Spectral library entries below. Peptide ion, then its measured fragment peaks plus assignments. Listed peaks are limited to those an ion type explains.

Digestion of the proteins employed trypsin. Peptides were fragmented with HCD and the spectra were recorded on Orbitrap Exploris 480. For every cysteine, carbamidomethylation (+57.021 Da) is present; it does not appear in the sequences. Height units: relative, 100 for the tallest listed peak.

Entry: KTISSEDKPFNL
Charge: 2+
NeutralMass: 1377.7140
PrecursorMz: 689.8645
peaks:
101.108(21) <a1>
102.055(44) <imm. E>
120.081(27) <imm. F>
212.140(19) <b2-H2O>
230.150(34) <b2>
246.146(23) <y2>
343.235(24) <b3>
490.266(56) <y4>
567.298(18) <b10++>
615.808(35) <b11-NH3++>
618.363(20) <y5>
624.317(22) <b11++>
680.862(58) <parent-H2O++>
681.356(79) <parent-NH3++>
733.391(25) <y6>
761.370(37) <b7>
889.463(53) <b8>
949.464(37) <y8>
1018.495(31) <y9-H2O>
1019.479(20) <y9-NH3>
1036.496(100) <y9>
1133.586(26) <b10>
1149.580(85) <y10>
1250.629(73) <y11>
END
P(correct): 0.99

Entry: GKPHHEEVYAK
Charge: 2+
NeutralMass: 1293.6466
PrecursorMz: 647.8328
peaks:
102.055(9) <imm. E>
110.071(6) <imm. H>
129.102(50) <y1-H2O>
130.087(10) <y1-NH3>
136.076(6) <imm. Y>
147.113(22) <y1>
186.124(15) <b2>
200.140(3) <y2-H2O>
218.150(21) <y2>
235.119(20) <int. PH>
381.214(10) <y3>
420.236(6) <b4>
457.728(6) <b8++>
480.282(5) <y4>
506.746(12) <y8++>
539.264(7) <b9++>
546.267(8) <y9-H2O++>
555.273(100) <y9++>
557.296(4) <b5>
574.779(6) <b10++>
609.324(3) <y5>
630.260(4) <int. PHHEE>
638.820(3) <parent-H2O++>
639.322(4) <parent-NH3++>
729.330(11) <int. PHHEEV>
738.369(8) <y6>
815.378(6) <b7>
875.427(31) <y7>
914.449(13) <b8>
1012.484(9) <y8>
1077.514(10) <b9>
1109.540(21) <y9>
1148.548(10) <b10>
END
P(correct): 0.99